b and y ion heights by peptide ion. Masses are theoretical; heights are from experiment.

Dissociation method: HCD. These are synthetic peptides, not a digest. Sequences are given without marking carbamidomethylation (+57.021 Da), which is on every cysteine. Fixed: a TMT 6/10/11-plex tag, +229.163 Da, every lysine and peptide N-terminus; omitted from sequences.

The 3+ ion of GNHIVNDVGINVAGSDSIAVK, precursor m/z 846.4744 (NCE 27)
(376.276,55.6) [y1+],
(475.344,33.3) [y2+],
(490.262,44.4) [b7++],
(539.796,22.2) [b8++],
(546.381,66.7) [y3+],
(568.307,77.8) [b9++],
(624.849,44.4) [b10++],
(651.378,11.1) [b4+],
(659.465,11.1) [y4+],
(681.870,100.0) [b11++],
(731.404,77.8) [b12++],
(746.497,22.2) [y5+],
(750.446,11.1) [b5+],
(766.923,33.3) [b13++],
(861.524,22.2) [y6+],
(896.463,22.2) [b16++],
(939.979,11.1) [b17++],
(948.556,11.1) [y7+],
(979.516,11.1) [b7+],
(1005.578,44.4) [y8+],
(1076.615,44.4) [y9+],
(1078.584,22.2) [b8+]

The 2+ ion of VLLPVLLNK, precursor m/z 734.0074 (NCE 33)
(329.239,37.0) [b1+],
(376.276,10.0) [y1+],
(442.323,61.0) [b2+],
(456.808,3.0) [y6++],
(490.319,16.0) [y2+],
(513.350,1.0) [y7++],
(555.407,80.0) [b3+],
(603.403,15.0) [y3+],
(652.460,2.0) [b4+],
(716.487,14.0) [y4+],
(751.528,9.0) [b5+],
(815.555,4.0) [y5+],
(864.612,8.0) [b6+],
(912.608,100.0) [y6+],
(977.696,5.0) [b7+],
(1025.692,18.0) [y7+],
(1091.739,2.0) [b8+],
(1138.776,22.0) [y8+]

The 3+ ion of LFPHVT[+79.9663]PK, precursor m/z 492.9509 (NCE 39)
(237.168,7.0) [y2++],
(343.254,21.0) [b1+],
(362.721,33.0) [b4++],
(376.276,24.0) [y1+],
(412.255,2.0) [b5++],
(473.328,66.0) [y2+],
(490.323,100.0) [b2+],
(587.375,18.0) [b3+],
(724.434,12.0) [b4+]

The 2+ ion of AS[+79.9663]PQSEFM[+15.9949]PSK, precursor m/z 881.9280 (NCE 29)
(301.207,29.0) [b1+],
(376.276,31.0) [y1+],
(463.308,4.0) [y2+],
(468.206,74.0) [b2+],
(560.361,100.0) [y3+],
(693.317,15.0) [b4+],
(707.396,11.0) [y4+],
(854.464,13.0) [y5+],
(909.392,6.0) [b6+],
(983.507,5.0) [y6+],
(1056.460,6.0) [b7+],
(1070.539,9.0) [y7+],
(1203.495,8.0) [b8+],
(1295.650,56.0) [y9+]

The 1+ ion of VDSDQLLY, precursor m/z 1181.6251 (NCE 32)
(329.239,15.0) [b1+],
(444.266,38.0) [b2+],
(531.298,9.0) [b3+],
(646.325,100.0) [b4+],
(774.383,96.0) [b5+],
(887.467,74.0) [b6+],
(1000.551,34.0) [b7+]

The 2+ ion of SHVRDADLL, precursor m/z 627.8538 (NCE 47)
(132.102,5.0) [y1+],
(245.186,3.0) [y2+],
(317.202,28.0) [b1+],
(355.219,10.0) [b4++],
(412.732,33.0) [b5++],
(448.251,4.0) [b6++],
(454.261,100.0) [b2+],
(505.764,49.0) [b7++],
(553.330,24.0) [b3+],
(702.378,4.0) [y6+],
(801.446,4.0) [y7+],
(938.505,4.0) [y8+],
(1010.522,4.0) [b7+]

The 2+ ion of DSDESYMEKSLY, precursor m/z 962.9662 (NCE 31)
(345.197,32.0) [b1+],
(432.229,9.0) [b2+],
(547.256,77.0) [b3+],
(676.299,29.0) [b4+],
(739.455,43.0) [y4+],
(763.331,29.0) [b5+],
(772.371,76.0) [b9++],
(815.887,100.0) [b10++],
(868.498,25.0) [y5+],
(872.429,91.0) [b11++],
(926.394,37.0) [b6+],
(999.538,28.0) [y6+],
(1057.435,32.0) [b7+],
(1162.602,19.0) [y7+],
(1186.477,51.0) [b8+],
(1249.634,35.0) [y8+],
(1378.676,59.0) [y9+],
(1493.703,12.0) [y10+],
(1580.735,30.0) [y11+]